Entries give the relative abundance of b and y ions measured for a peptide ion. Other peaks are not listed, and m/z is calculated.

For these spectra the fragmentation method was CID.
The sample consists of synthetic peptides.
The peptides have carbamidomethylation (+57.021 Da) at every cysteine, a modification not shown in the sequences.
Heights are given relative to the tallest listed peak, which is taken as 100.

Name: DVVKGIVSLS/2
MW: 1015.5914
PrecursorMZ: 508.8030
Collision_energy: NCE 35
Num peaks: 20
215.103 13 b2
219.134 7 y2
306.166 12 y3
314.171 6 b3
352.221 2 y7^2
356.224 2 b7^2
399.740 8 b8^2
401.755 7 y8^2
405.234 13 y4
442.266 28 b4
451.289 11 y9^2
456.282 70 b9^2
499.287 100 b5
575.340 10 y6
612.372 17 b6
703.435 11 y7
711.440 38 b7
798.472 28 b8
802.503 20 y8
911.556 16 b9

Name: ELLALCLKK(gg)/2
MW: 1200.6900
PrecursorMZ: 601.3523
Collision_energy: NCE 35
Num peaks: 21
243.134 32 b2
261.156 13 y1
331.686 1 y4^2
356.218 27 b3
388.228 17 y5^2
389.251 23 y2
423.747 11 y6^2
427.255 87 b4
471.278 8 b8^2
480.289 46 y7^2
502.335 38 y3
536.831 17 y8^2
540.339 22 b5
662.365 100 y4
700.370 34 b6
775.449 79 y5
813.454 13 b7
846.487 64 y6
941.549 11 b8
959.571 39 y7
1072.655 6 y8

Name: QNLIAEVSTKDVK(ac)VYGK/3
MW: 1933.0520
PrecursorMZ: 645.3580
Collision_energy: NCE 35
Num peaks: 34
204.134 2 y2
243.109 3 b2
318.689 2 y5^2
356.193 4 b3
367.198 6 y3
368.224 2 y6^2
425.737 2 y7^2
466.266 6 y4
469.277 3 b4
489.785 4 y8^2
540.314 6 b5
542.803 2 b10^2
583.824 12 y10^2
600.317 4 b11^2
633.359 92 y11^2
636.372 37 y5
649.851 1 b12^2
669.357 2 b6
697.880 30 y12^2
733.398 100 y13^2
735.440 9 y6
768.425 2 b7
784.438 1 b14^2
789.940 36 y14^2
846.483 40 y15^2
850.467 14 y7
855.457 2 b8
865.970 2 b15^2
894.481 6 b16^2
903.504 7 y16^2
978.562 2 y8
1079.609 1 y9
1166.642 1 y10
1298.695 1 b12

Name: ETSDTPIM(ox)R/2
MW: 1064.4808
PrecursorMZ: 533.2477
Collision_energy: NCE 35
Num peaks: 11
175.119 6 y1
231.098 3 b2
317.173 2 y5^2
322.154 12 y2
418.203 7 y7^2
433.157 2 b4
435.238 2 y3
468.726 100 y8^2
633.339 21 y5
748.366 5 y6
835.398 14 y7

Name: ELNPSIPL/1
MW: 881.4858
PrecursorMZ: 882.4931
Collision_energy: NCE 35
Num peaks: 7
342.239 31 y3
357.177 4 b3
429.271 4 y4
526.324 100 y5
541.262 21 b5
640.366 25 y6
751.398 36 b7

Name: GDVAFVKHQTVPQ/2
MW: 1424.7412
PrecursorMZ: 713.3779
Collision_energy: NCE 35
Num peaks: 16
244.129 38 y2
343.161 3 b4
490.230 2 b5
542.301 4 y9^2
577.819 4 y10^2
589.298 4 b6
591.817 8 b11^2
627.354 18 y11^2
640.343 6 b12^2
684.867 4 y12^2
837.458 7 y7
936.526 4 y8
982.510 3 b9
1083.558 6 b10
1154.632 1 y10
1182.627 100 b11